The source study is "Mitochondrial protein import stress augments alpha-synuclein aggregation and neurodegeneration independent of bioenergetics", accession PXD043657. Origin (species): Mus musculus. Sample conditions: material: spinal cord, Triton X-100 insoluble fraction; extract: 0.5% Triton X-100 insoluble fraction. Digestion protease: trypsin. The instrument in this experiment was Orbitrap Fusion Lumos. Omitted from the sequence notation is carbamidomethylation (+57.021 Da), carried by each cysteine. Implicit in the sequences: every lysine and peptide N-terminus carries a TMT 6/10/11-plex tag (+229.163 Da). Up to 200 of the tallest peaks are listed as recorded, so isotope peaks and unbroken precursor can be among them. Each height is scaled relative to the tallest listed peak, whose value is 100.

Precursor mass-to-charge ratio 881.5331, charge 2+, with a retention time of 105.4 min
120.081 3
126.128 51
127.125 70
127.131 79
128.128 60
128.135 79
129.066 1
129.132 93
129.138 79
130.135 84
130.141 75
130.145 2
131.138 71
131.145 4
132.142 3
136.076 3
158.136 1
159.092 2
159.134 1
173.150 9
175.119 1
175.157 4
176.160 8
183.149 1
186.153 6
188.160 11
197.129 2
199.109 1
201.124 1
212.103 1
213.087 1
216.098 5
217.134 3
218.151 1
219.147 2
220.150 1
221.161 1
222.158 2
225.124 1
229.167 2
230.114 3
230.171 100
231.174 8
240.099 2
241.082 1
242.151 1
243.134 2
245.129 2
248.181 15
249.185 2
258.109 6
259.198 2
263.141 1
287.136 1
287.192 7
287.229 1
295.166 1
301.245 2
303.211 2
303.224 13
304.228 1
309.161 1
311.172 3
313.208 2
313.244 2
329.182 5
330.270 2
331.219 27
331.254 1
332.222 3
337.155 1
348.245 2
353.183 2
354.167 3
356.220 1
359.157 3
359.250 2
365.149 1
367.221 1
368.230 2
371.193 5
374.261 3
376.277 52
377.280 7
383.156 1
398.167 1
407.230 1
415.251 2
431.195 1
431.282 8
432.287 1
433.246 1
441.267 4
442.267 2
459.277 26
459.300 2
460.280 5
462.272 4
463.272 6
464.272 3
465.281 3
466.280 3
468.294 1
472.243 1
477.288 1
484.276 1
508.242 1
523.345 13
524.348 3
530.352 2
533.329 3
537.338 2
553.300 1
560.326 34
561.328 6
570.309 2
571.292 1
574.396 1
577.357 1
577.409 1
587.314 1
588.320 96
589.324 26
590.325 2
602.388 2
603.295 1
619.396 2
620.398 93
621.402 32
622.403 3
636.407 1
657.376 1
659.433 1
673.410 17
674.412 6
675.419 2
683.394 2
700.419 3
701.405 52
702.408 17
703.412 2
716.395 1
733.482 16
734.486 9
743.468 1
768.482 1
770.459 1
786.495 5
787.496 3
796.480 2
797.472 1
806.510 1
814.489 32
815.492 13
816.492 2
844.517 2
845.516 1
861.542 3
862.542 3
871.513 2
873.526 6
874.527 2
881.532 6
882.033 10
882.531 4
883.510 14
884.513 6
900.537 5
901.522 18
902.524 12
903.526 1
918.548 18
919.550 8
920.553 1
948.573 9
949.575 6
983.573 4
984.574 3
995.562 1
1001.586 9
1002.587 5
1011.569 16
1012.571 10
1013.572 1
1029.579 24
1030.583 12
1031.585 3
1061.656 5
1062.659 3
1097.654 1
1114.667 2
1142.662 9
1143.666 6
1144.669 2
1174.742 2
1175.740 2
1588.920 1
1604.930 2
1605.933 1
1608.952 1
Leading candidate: TQEILSQLPFK [near certain]
Theoretical neutral mass: 1761.0442 Da | Share of listed intensity explained: 88% | Bond coverage: 10 of 10 | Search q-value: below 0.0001 | Residues the ladder does not order: none
Fragment matches: 120.081 (immonium F), 126.128 (reporter), 127.125 (reporter), 127.131 (reporter), 128.128 (reporter), 128.135 (reporter), 129.132 (reporter), 129.138 (reporter), 130.135 (reporter), 130.141 (reporter), 130.145 (reporter), 131.138 (reporter), 131.145 (reporter), 132.142 (reporter iso1), 201.124 (int. LS), 216.098 (int. SQ), 217.134 (int. PF-28), 225.124 (int. EI-18), 230.114 (int. QE-28), 230.171 (cleaved tag), 231.174 (cleaved tag iso1), 240.099 (int. QE-18), 242.151 (int. QL), 243.134 (int. EI), 245.129 (int. PF), 258.109 (int. QE), 303.224 (a1), 304.228 (a1 iso1), 311.172 (int. LSQ-18), 329.182 (int. LSQ), 331.219 (b1), 332.222 (b1 iso1), 353.183 (int. QEI-18), 356.220 (int. EIL), 359.250 (y1-17), 371.193 (int. QEI), 376.277 (y1), 377.280 (y1 iso1), 431.282 (a2), 432.287 (a2 iso1), 441.267 (b2-18), 442.267 (int. ILSQ), 459.277 (b2), 460.280 (b2 iso1), 484.276 (int. QEIL), 523.345 (y2), 524.348 (y2 iso1), 560.326 (a3), 561.328 (a3 iso1), 570.309 (b3-18), 571.292 (b3-17), 588.320 (b3), 589.324 (b3 iso1), 590.325 (b3 iso2), 602.388 (y3-18), 620.398 (y3), 621.402 (y3 iso1), 622.403 (y3 iso2), 673.410 (a4), 674.412 (a4 iso1), 675.419 (a4 iso2), 683.394 (b4-18), 701.405 (b4), 702.408 (b4 iso1), 703.412 (b4 iso2), 733.482 (y4), 734.486 (y4 iso1), 786.495 (a5), 787.496 (a5 iso1), 796.480 (b5-18), 814.489 (b5), 815.492 (b5 iso1), 816.492 (b5 iso2), 844.517 (y5-17), 845.516 (y5-17 iso1), 861.542 (y5), 862.542 (y5 iso1), 873.526 (a6), 874.527 (a6 iso1), 881.532 (parent(2+)), 882.033 (parent(2+) iso1), 882.531 (parent(2+) iso2), 883.510 (b6-18), 884.513 (b6-18 iso1), 901.522 (b6), 902.524 (b6 iso1), 903.526 (b6 iso2), 948.573 (y6), 949.575 (y6 iso1), 1001.586 (a7), 1002.587 (a7 iso1), 1011.569 (b7-18), 1012.571 (b7-18 iso1), 1013.572 (b7-18 iso2), 1029.579 (b7), 1030.583 (b7 iso1), 1031.585 (b7 iso2), 1061.656 (y7), 1062.659 (y7 iso1), 1114.667 (a8), 1142.662 (b8), 1143.666 (b8 iso1), 1144.669 (b8 iso2), 1174.742 (y8), 1175.740 (y8 iso1)